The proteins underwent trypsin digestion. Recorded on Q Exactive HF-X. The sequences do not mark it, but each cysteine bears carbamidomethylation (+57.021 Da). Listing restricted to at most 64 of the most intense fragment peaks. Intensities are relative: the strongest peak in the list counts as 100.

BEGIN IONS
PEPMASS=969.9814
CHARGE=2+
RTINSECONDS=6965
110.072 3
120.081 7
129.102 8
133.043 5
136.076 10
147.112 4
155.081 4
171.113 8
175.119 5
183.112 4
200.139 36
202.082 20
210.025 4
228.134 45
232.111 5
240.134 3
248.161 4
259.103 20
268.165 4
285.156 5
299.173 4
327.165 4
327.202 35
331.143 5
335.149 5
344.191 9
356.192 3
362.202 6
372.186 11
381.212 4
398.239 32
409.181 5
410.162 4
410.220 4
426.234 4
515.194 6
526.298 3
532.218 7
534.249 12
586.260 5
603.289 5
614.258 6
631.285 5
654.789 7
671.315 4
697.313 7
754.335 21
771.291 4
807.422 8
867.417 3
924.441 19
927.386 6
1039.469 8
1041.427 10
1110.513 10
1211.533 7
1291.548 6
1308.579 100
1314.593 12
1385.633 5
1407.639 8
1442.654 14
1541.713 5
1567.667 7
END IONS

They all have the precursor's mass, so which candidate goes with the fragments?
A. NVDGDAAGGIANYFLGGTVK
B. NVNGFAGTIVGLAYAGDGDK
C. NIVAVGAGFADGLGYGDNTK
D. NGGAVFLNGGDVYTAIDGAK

NIVAVGAGFADGLGYGDNTK, option C. Match counts for b and y ions: 1 for A, 2 for B, 17 for C and 1 for D.

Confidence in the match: 99%
Interpreted peaks: Imm-F at 120.081; y1-H2O at 129.102; Imm-Y at 136.076; y1 at 147.112; internal VA at 171.113; a2 at 200.139; b2 at 228.134; y2 at 248.161; internal VGAG at 285.156; internal AVGA at 299.173; b3 at 327.202; y3-H2O at 344.191; y3 at 362.202; b4-NH3 at 381.212; b4 at 398.239; y5 at 534.249; y6 at 697.313; y7 at 754.335; y8 at 867.417; y9 at 924.441; y10 at 1039.469; y11 at 1110.513; y13 at 1314.593; y14 at 1385.633; y15 at 1442.654; y16 at 1541.713